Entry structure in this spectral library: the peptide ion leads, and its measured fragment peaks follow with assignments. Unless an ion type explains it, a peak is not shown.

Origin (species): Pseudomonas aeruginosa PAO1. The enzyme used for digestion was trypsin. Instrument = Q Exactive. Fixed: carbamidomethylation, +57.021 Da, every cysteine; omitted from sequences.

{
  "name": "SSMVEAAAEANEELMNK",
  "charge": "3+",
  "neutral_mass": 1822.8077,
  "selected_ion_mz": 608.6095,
  "mass_to_charge": [1148.523,1077.481,948.438,877.402,763.363,747.337,745.348,676.295,634.323,616.310,605.257,587.253,505.279,431.195,392.195,306.109,300.155,288.100,272.122,261.155,244.129,175.071],
  "intensity": [17.2,19.2,42.0,58.6,41.4,18.8,17.4,26.6,44.1,10.3,20.1,18.6,59.4,19.5,76.9,32.5,31.4,60.0,42.4,100.0,25.5,22.7],
  "ann": ["y10","y9","y8","y7","y6","b8","y6-H2O","b7","y5","y5-H2O","b6","b6-H2O","y4","internal MVEA","y3","b3","internal VEA","b3-H2O","internal EAA","y2","y2-NH3","b2"]
}
Assignment confidence: 99%

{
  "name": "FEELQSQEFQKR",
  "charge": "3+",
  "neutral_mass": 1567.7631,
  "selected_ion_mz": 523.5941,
  "mass_to_charge": [1050.535,922.462,835.441,707.375,646.834,638.327,582.315,578.341,525.769,517.261,516.762,461.738,431.272,406.160,303.212,277.118,249.122,175.118],
  "intensity": [25.6,72.4,31.1,40.0,7.7,11.6,8.7,25.4,10.0,34.7,9.7,7.8,13.0,8.5,7.8,46.5,100.0,49.8],
  "ann": ["y8","y7","y6","y5","y10 2+","y10-NH3 2+","y9 2+","y4","y8 2+","y8-NH3 2+","y8-H2O 2+","y7 2+","y3","b3","y2","b2","a2","y1"]
}
Assignment confidence: 99%

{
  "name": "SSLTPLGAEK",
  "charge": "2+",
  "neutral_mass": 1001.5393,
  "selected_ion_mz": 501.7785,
  "mass_to_charge": [828.481,715.397,614.349,596.341,517.297,468.246,404.213,389.202,371.192,339.202,307.678,288.154,276.156,270.144,268.163,258.144,242.149,215.138,211.144,201.123,197.127,187.144,183.149,175.071,173.128,171.113,157.061],
  "intensity": [11.4,43.1,100.0,4.9,6.3,5.7,26.7,3.5,3.5,10.4,4.9,4.4,4.4,29.7,6.2,5.4,11.3,28.1,5.3,5.3,3.8,3.7,14.1,22.0,15.1,3.9,2.9],
  "ann": ["y8","y7","y6","y6-H2O","y5","b5-H2O","y4","b4","b4-H2O","internal PLGA","y6 2+","b3","y2","b3-H2O","internal PLG","y2-H2O","internal LGA","internal LT","internal PL","internal SL","internal LT-H2O","internal LT-CO","internal PL-CO","b2","internal SL-CO","internal LG","b2-H2O"]
}
Assignment confidence: 99%

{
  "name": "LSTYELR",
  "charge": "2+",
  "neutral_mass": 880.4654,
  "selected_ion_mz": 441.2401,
  "mass_to_charge": [768.388,750.378,681.354,580.308,563.278,481.193,417.244,406.199,399.235,394.161,293.112,290.659,288.202,284.161,271.176,265.118,247.107,237.123,201.123,183.113,175.119,173.128,158.092],
  "intensity": [100.0,10.3,91.6,59.8,2.0,3.0,39.8,2.6,3.3,5.9,3.2,1.9,62.4,2.6,17.4,8.8,1.7,20.5,17.5,9.8,42.8,38.3,13.4],
  "ann": ["y6","y6-H2O","y5","y4","y4-NH3","internal STYE","y3","internal YEL","y3-H2O","internal TYE","internal YE","y4 2+","y2","b3-H2O","y2-NH3","internal TY","internal TY-H2O","internal TY-CO","b2","b2-H2O","y1","a2","y1-NH3"]
}
Assignment confidence: 99%